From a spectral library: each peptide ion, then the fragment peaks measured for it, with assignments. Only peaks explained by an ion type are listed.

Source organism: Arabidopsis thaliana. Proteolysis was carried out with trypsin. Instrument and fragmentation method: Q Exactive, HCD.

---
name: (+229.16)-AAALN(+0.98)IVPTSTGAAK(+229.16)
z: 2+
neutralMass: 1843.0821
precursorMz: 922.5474
productMz: [199.107,230.170,273.212,301.206,344.249,371.192,372.244,376.275,415.285,443.281,447.312,481.279,518.353,528.371,556.365,575.371,671.392,676.419,763.452,784.476,846.485,855.547,864.501,883.544,913.543,943.546,961.550,1042.608,1060.617,1081.646,1173.706,1270.729,1288.731,1397.786,1401.802,1468.813,1472.860,1543.899]
I: [1,22,6,13,4,1,16,16,3,22,11,1,4,2,14,9,79,7,8,47,1,4,5,52,6,5,100,2,19,2,13,1,9,2,5,1,3,3]
ion: ["internal-PT","cleaved tag","a1","b1","a2","internal-AALN(+0.98)","b2","y1","a3","b3","y2","y8++","y3","a4","b4","y4","b5","y5","y6","b6","y7-H2O","a7","y7","b7","p-H2O++","y8-H2O","y8","y9-H2O","y9","b9","y10","y11-H2O","y11","b13","y12","b14","y13","y14"]
Confidence in the match: 99%

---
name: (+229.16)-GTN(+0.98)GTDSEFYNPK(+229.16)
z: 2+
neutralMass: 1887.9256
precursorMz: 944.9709
productMz: [120.080,136.074,230.170,287.190,360.244,376.274,388.239,473.327,485.255,503.265,560.285,569.360,570.349,587.374,661.333,750.431,776.362,863.392,897.502,935.964,936.460,964.437,992.438,1026.547,1113.574,1139.501,1302.567,1369.647,1386.677,1416.621,1484.675]
I: [3,4,28,7,5,11,10,81,2,100,4,3,2,15,3,11,20,3,6,9,14,3,14,2,9,10,7,4,30,14,2]
ion: ["immonium F","immonium Y","cleaved tag","b1","a2","y1","b2","y2","b3-H2O","b3","b4","y3-H2O","y3-NH3","y3","b5","y4","b6","b7","y5","p-H2O++","p-NH3++","a8","b8","y6","y7","b9","b10","y10-NH3","y10","b11","y11-NH3"]
Confidence in the match: 99%

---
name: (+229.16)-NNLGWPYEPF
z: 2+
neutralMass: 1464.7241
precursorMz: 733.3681
productMz: [120.081,136.076,159.092,166.086,230.170,233.128,244.108,261.123,263.139,293.113,316.218,344.213,374.171,390.166,392.180,430.260,458.256,543.345,571.340,600.368,611.335,628.361,652.298,786.446,797.417,814.441,911.494,1046.563,1074.558,1175.608,1203.600]
I: [2,2,12,13,5,26,2,25,100,4,1,6,2,21,1,4,19,11,23,2,3,83,2,55,3,66,2,5,7,3,4]
ion: ["immonium F","immonium Y","immonium W","y1","cleaved tag","internal-PY-CO","internal-GW","internal-PY","y2","internal-YE","a1","b1","y3-H2O","internal-PYE","y3","a2","b2","a3","b3","a4","b4-NH3","b4","y5","a5","b5-NH3","b5","b6","a7","b7","a8","b8"]
Confidence in the match: 99%